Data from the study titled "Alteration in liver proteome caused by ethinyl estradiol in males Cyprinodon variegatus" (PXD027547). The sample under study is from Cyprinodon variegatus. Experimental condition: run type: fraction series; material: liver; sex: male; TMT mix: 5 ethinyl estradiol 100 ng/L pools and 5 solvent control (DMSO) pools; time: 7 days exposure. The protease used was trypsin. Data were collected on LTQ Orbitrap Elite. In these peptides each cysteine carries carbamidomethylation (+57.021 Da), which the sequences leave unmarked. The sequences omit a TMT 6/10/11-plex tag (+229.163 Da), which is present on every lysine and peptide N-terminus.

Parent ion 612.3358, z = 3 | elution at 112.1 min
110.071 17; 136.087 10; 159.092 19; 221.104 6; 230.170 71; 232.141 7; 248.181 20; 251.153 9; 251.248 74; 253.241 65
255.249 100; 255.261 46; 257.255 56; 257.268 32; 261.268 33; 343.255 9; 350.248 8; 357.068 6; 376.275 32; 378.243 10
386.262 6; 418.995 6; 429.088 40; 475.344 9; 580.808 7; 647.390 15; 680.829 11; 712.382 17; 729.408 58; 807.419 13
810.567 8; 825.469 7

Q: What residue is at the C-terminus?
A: K (lysine).

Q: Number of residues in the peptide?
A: Number of residues: 11.

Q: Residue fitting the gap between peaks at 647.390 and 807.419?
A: The spacing comes out at 160.029. That corresponds to cysteine (C) with carbamidomethylation, residue mass 160.031.

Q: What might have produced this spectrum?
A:
#1 DRLDLWCGDVK [high, 99%]

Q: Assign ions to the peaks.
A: {"230.170": "intact tag", "729.408": "b4+", "376.275": "y1+", "159.092": "W immonium", "712.382": "b4-NH3+", "647.390": "y4+", "807.419": "y5+", "680.829": "b9++", "475.344": "y2+", "251.153": "b2++", "825.469": "b5-NH3+"}

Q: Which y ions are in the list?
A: y1, y2, y4 and y5.

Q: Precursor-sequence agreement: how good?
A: m/z (calc) = 612.3344; error = +2.3 ppm.